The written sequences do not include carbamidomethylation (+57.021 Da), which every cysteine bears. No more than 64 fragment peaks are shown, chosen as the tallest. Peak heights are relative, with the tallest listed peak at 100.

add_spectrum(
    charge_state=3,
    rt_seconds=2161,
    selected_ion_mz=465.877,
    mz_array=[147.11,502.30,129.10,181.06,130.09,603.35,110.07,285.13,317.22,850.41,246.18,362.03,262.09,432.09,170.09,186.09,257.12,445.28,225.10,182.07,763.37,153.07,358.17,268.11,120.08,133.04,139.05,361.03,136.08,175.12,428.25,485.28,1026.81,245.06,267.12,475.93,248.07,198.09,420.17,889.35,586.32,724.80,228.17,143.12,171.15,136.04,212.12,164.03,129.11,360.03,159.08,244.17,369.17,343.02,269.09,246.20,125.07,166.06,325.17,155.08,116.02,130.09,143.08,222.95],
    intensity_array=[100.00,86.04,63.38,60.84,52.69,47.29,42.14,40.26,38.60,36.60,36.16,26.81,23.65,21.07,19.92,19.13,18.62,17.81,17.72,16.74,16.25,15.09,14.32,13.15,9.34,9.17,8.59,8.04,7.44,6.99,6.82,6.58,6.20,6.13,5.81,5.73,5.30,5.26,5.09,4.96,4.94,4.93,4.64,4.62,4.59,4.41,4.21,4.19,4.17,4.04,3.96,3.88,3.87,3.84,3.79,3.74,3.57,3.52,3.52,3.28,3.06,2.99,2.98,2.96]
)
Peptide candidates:
1. NM[Oxidation]FHSCTGQAVK | 0.99
Mods: oxidation on M2; Elemental formula: C57H90N18O19S2; Calculated monoisotopic mass: 1394.6071 Da; Matched intensity: 70%; Bond coverage: 9 of 11; Source protein: Small subunit processome component 20 homolog (UTP20, O75691); Location: 237-248; Taxon: Homo sapiens
Fragment matches:
ion	m/z
y1+	147.11
y2+	246.18
y3+	317.22
y4+	445.28
y5+	502.30
y6+	603.35
y7+	763.37
y8+	850.41
b2+	262.09
y1-H2O+	129.10
y1-NH3+	130.09
y2-H2O+	228.17
y4-NH3+	428.25
y5-NH3+	485.28
y6-NH3+	586.32
b2-CH4SO+	198.09
b2-NH3+	245.06
int TG	159.08
int GQ	186.09
int HS	225.10
int SC	248.07
int GQA	257.12
int FH	285.13
int TGQA	358.17
imm(H)	110.07
imm(F)	120.08
imm(C(cam))	133.04

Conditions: Organism: Homo sapiens. The sample: strain: HEK293T; material: cells; method: Q Exactive, data-dependent MS/MS. Peptides were generated by digestion with trypsin. Tandem mass spectra were obtained by HCD.